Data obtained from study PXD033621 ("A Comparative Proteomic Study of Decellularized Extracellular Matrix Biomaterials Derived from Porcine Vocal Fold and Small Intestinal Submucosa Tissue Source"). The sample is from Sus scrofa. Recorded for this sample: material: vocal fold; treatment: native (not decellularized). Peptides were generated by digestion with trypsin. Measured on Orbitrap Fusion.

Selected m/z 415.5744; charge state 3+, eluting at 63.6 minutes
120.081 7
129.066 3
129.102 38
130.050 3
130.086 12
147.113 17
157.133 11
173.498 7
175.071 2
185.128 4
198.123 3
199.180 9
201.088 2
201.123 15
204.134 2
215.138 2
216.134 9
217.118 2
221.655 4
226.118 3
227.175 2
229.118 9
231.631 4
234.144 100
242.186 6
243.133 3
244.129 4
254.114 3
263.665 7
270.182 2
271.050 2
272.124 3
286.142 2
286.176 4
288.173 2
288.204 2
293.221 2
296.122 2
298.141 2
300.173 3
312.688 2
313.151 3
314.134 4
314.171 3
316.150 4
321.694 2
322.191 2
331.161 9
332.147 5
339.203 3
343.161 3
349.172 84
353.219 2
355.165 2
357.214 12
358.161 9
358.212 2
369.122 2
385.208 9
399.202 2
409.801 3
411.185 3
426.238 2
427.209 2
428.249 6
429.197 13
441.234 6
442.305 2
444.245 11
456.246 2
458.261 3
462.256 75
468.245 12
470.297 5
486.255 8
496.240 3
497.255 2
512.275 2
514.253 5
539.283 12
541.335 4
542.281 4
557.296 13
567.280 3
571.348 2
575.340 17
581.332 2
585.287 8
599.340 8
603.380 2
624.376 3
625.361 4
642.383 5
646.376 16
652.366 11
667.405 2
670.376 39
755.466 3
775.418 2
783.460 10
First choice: LKDLEALLN[Deamidated]SK
Assignment confidence: 99%
Alternative assignments: n/a
Theoretical neutral mass: 1243.7024 Da | Precursor mass error: -0.8 ppm | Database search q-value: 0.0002 | Residues the ladder does not order: L1-K2
Peak assignments: y1-H2O (129.102), y1-NH3 (130.086), y1 (147.113), internal AL-CO (157.133), internal AL (185.128), internal LL-CO (199.180), internal EA (201.088), internal DL-CO (201.123), internal LE-CO (215.138), y2-H2O (216.134), y2-NH3 (217.118), internal LL (227.175), internal DL (229.118), y4++ (231.631), y2 (234.144), b2 (242.186), internal LE (243.133), internal KD (244.129), y5++ (288.173), internal LN[Deamidated]S-H2O (298.141), b5++ (300.173), internal LEA (314.171), internal LN[Deamidated]S (316.150), y3-H2O (331.161), y3-NH3 (332.147), b3-H2O (339.203), y3 (349.172), b3 (357.214), internal DLE (358.161), internal DLEA (429.197), y4-H2O (444.245), y4 (462.256), b4 (470.297), internal KDLE (486.255), a5 (571.348), y5 (575.340), b5-H2O (581.332), b5 (599.340), a6 (642.383), y6 (646.376), b6-H2O (652.366), b6 (670.376), a7 (755.466), y7 (775.418), b7 (783.460)